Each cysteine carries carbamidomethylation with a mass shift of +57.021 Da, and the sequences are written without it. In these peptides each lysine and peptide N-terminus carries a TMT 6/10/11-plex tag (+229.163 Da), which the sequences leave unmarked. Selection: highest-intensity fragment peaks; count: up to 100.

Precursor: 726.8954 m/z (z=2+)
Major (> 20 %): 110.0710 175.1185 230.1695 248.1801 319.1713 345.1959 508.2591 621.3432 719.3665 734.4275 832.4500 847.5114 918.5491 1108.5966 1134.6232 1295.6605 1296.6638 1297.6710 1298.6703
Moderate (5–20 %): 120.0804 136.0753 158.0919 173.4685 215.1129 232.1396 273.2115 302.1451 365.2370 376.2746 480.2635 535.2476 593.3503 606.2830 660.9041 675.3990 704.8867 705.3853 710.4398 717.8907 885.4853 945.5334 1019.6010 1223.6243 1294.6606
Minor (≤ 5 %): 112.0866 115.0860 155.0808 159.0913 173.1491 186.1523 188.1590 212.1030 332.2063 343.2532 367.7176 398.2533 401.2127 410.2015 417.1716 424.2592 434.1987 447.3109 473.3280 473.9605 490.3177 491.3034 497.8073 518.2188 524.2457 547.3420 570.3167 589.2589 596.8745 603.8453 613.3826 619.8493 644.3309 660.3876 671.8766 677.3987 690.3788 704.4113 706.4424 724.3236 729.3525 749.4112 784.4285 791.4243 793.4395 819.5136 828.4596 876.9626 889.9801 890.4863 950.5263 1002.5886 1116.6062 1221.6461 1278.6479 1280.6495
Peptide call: DYIILATDSGR
Estimated confidence: firm, 99%
Formula: C61[13C]4H106N15[15N]O21; Error: -4.2 ppm; Share of listed intensity explained: 59%; Bonds covered: 10 of 10; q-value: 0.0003
Identified fragments: 175.12 (y(1)); 232.14 (y(2)); 319.17 (y(3)); 434.20 (y(4)); 535.25 (y(5)); 606.28 (y(6)); 719.37 (y(7)); 832.45 (y(8)); 945.53 (y(9)); 1108.60 (y(10)); 345.20 (b(1)); 508.26 (b(2)); 621.34 (b(3)); 734.43 (b(4)); 847.51 (b(5)); 918.55 (b(6)); 1019.60 (b(7)); 1134.62 (b(8)); 1221.65 (b(9)); 158.09 (y(1)-NH3); 215.11 (y(2)-NH3); 302.15 (y(3)-NH3); 417.17 (y(4)-NH3); 518.22 (y(5)-NH3); 589.26 (y(6)-NH3); 1116.61 (b(8)-H2O); 480.26 (a(2)); 593.35 (a(3)); 819.51 (a(5)); 717.89 (p-H2O^2); 112.09 (imm R-NH3); 136.08 (imm Y); 230.17 (cleaved tag)

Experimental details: The sample originates from Thermochaetoides thermophila. Conditions of this sample: strain: CGMCC 3.17990; material: mycelium; medium: CCM medium; time: 3 days growth; temperature: 30, 50 and 55 °C mixed in one TMT set; fraction: 17. Peptides were generated by digestion with trypsin. Run on Q Exactive Plus, fragmented with HCD.